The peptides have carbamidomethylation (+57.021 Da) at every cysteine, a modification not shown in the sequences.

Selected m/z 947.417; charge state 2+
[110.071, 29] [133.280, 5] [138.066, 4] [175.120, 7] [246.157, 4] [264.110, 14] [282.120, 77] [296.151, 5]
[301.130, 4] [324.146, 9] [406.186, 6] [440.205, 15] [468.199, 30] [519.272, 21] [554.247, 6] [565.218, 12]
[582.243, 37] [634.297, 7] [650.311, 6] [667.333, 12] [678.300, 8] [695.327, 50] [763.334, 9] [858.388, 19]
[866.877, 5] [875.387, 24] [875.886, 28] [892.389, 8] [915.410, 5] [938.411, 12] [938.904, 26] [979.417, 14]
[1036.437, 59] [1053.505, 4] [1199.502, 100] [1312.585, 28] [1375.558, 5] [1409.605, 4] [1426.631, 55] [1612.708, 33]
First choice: SGHWNIYGSEEDLCAR
Assignment confidence: near certain, 99%
Competing matches: n/a
Monoisotopic mass: 1892.8112 Da
Intensity explained: 96%
Backbone bonds with an ion: 13 of 15
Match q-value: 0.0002
Organism: Mus musculus
Precursor neutral mass: 1892.819 Da
Residues the ladder does not order: S1-G2
Fragment ions: 110.071 is imm. H | 175.120 is y1 | 246.157 is y2 | 264.110 is b3-H2O | 282.120 is b3 | 296.151 is int. HW-CO | 301.130 is int. WN | 324.146 is int. HW | 406.186 is y3 | 440.205 is a4 | 468.199 is b4 | 519.272 is y4 | 554.247 is a5 | 565.218 is b5-NH3 | 582.243 is b5 | 634.297 is y5 | 667.333 is a6 | 678.300 is b6-NH3 | 695.327 is b6 | 858.388 is b7 | 866.877 is y14-NH3++ | 875.387 is y14++ | 875.886 is y14++ isotope | 892.389 is y7 | 915.410 is b8 | 938.411 is prec-H2O++ | 938.904 is prec-NH3++ | 979.417 is y8 | 1036.437 is y9 | 1199.502 is y10 | 1312.585 is y11 | 1375.558 is b12 | 1409.605 is y12-NH3 | 1426.631 is y12 | 1612.708 is y13

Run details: The sample under study is from Mus musculus. Sample details: material: primary myoblasts; genotype: floxed control (Tnf flox); time: 2 days differentiation; extract: cytoplasmic protein fraction. Protease used: trypsin. Which instrument and fragmentation? Orbitrap Exploris 480 and HCD.